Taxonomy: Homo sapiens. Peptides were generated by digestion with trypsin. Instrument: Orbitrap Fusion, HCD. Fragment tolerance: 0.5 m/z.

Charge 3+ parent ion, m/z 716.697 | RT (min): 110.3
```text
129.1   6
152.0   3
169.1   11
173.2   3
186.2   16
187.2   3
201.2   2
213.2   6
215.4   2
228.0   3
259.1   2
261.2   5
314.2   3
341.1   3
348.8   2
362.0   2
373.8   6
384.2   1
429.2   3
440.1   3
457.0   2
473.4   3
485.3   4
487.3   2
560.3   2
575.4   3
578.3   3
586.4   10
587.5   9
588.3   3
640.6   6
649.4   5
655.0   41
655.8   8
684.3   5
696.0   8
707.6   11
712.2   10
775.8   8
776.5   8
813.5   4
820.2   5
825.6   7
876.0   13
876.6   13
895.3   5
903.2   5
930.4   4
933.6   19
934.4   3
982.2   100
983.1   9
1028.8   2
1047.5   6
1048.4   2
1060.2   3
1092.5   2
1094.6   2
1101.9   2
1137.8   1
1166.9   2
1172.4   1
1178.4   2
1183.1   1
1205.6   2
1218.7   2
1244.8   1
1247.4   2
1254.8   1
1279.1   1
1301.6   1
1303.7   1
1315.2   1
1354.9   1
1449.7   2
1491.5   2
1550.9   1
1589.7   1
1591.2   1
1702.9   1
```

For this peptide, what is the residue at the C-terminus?
The residue is lysine (K).

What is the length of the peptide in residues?
Residues: 20.

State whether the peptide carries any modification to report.
None.

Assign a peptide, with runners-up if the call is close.
GQPDTVQDALRFTMDVIGGK
Posterior probability: 99%

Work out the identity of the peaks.
982.2 (y18++); 655.0 (y18+++); 933.6 (y17++); 186.2 (b2 or y2-H2O); 876.0 (y16++); 712.2 (y13++); 655.8 (b12-H2O++); 775.8 (y14++); 825.6 (y15++); 129.1 (y1-H2O); 820.2 (y8); 895.3 (b9-NH3)

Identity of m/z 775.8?
mz=775.8; ion=y14++; description=the last 14 residues (QDALRFTMDVIGGK), charge 2+

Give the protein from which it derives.
Tyrosine-protein phosphatase non-receptor type 23 (PTPN23, Q9H3S7), residues 289 to 308.